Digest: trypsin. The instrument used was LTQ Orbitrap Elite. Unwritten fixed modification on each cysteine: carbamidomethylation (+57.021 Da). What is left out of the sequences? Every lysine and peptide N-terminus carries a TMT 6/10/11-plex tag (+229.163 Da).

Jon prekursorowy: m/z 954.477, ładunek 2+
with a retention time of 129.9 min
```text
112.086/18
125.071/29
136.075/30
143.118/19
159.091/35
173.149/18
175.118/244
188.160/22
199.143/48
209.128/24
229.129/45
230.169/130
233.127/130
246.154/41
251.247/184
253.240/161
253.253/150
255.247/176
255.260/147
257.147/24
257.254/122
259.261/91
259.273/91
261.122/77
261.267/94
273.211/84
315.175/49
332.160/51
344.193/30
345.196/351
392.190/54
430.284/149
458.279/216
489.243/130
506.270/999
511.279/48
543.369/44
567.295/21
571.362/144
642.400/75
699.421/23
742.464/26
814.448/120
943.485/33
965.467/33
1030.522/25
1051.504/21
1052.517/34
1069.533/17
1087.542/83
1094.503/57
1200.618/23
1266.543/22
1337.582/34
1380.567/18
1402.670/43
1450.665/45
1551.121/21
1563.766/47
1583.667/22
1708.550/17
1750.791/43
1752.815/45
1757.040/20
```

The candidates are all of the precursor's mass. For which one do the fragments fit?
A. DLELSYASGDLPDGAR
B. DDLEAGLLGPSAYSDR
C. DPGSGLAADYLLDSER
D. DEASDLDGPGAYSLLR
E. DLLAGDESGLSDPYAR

The answer is E, DLLAGDESGLSDPYAR. Matched b and y ion counts: 6 for A, 5 for B, 3 for C, 3 for D and 20 for E.

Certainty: 0.99
Interpreted peaks: 506.270: y4, 345.196: b1, 175.118: y1, 458.279: b2, 430.284: a2, 571.362: b3, 233.127: int. PY-CO, 489.243: y4-NH3, 230.169: whole tag, 814.448: b6, 1087.542: b9, 261.122: int. PY, 642.400: b4, 1094.503: y10, 392.190: y3-NH3, 332.160: int. PYA, 1563.766: y15, 1450.665: y14, 229.129: y2-NH3, 543.369: a3, 1402.670: b12, 246.154: y2, 1337.582: y13, 965.467: y9, 943.485: b7, 136.075: imm(Y), 1030.522: b8, 699.421: b5, 1200.618: b10, 1266.543: y12, 112.086: imm(R-NH3), 1069.533: b9-H2O